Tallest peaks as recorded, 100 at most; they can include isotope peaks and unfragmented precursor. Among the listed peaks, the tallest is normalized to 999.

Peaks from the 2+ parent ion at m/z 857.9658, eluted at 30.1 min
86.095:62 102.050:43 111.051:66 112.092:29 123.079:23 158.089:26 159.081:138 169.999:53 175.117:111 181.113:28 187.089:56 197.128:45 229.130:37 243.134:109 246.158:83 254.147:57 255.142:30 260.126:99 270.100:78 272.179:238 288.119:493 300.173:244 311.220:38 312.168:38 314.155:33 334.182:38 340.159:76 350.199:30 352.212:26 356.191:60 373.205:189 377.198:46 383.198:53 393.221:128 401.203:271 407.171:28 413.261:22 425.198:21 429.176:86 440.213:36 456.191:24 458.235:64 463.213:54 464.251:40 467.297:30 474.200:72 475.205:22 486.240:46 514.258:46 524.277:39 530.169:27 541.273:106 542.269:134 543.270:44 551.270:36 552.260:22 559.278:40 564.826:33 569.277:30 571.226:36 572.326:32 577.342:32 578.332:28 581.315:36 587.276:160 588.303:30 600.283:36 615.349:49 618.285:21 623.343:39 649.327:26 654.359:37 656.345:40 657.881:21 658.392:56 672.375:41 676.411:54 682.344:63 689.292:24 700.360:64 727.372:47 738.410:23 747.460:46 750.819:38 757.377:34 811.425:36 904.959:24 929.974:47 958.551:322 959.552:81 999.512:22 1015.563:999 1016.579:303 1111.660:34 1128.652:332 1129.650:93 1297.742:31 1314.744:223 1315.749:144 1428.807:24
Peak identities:
- y1 +R, 175.117
- y2 +A, 246.158
- y3 +F, 393.221
- y4 +A, 464.251
- y5 +L, 577.342
- y6 +V, 676.411
- y7 +A, 747.460
- y9 +PN, 958.551
- y10 +G, 1015.563
- y11 +L, 1128.652
- y11 2+, 564.826
- y12 +W, 1314.744
- y12 2+, 657.881
- b2 +TG, 159.081
- b3 +E, 288.119
- b4 +I, 401.203
- b5 +W, 587.276
- b6 +L, 700.360
- b7 +G, 757.377
- y1-NH3, 158.089
- y2-NH3, 229.130
- y11-NH3, 1111.660
- y12-NH3, 1297.742
- b3-H2O, 270.100
- b4-H2O, 383.198
- b5-H2O, 569.277
- b6-H2O, 682.344
- a3, 260.126
- a4, 373.205
- a5, 559.278
- a6, 672.375
- internal EI, 243.134
- internal IW-CO, 272.179
- internal IW, 300.173
- internal GPNA, 340.159
- internal GEIW, 486.240
- imm(L/I), 86.095
- y9 iso1, 959.552
- y10 iso1, 1016.579
- y11 iso1, 1129.650
- y12 iso1, 1315.749
Proposed sequence: TGEIWLGPNAVLAFAR (99%)
Mods: none
Calculated mass: 1713.9202 Da
Error: -1.9 ppm
Share of listed intensity explained: 70%
Cleavages seen: 13 of 15
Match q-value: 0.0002
Observed mass: 1713.917 Da
Stretches of unproven order: T1-G2, P8-N9

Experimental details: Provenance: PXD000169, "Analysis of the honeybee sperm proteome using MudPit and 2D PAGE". The sample was sourced from Apis mellifera. Digestion enzyme: trypsin.